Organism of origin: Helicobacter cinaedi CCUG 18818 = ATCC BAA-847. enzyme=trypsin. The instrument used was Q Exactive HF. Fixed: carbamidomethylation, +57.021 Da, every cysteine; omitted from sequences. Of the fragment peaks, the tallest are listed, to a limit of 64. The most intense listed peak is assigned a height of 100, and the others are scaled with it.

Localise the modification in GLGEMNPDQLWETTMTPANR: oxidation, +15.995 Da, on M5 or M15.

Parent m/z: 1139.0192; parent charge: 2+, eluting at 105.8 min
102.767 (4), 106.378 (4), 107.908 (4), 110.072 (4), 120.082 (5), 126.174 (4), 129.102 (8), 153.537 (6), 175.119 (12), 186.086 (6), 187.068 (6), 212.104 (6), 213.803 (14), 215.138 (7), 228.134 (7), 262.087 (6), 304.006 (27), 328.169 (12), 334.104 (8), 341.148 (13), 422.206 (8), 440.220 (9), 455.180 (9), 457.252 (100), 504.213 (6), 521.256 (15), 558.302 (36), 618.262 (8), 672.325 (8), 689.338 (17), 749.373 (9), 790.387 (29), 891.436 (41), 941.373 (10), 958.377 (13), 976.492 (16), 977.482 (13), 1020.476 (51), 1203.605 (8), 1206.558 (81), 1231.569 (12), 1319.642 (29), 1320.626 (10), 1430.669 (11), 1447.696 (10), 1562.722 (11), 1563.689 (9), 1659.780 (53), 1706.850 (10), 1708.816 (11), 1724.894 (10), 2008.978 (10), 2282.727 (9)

A modification at M5 accounts for y9 at 1020.476, y10 at 1206.558 and y14 at 1659.780, whereas one at M15 does not. Localized to M5: GLGEM[+15.9949]NPDQLWETTMTPANR.

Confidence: 0.99
Ions assigned: 175.12 = y1 +R, 457.25 = y4 +PAN, 558.30 = y5 +T, 689.34 = y6 +M, 790.39 = y7 +T, 891.44 = y8 +T, 1020.48 = y9 +E, 1206.56 = y10 +W, 1319.64 = y11 +L, 1447.70 = y12 +Q, 1562.72 = y13 +D, 1659.78 = y14 +P, 228.13 = b3 +GLG, 504.21 = b5 +EM[+15.9949], 1430.67 = y12-NH3, 941.37 = b9-NH3, 186.09 = int AN, 212.10 = int NP, 262.09 = int M[+15.9949]N, 334.10 = int GEM[+15.9949], 341.15 = int PDQ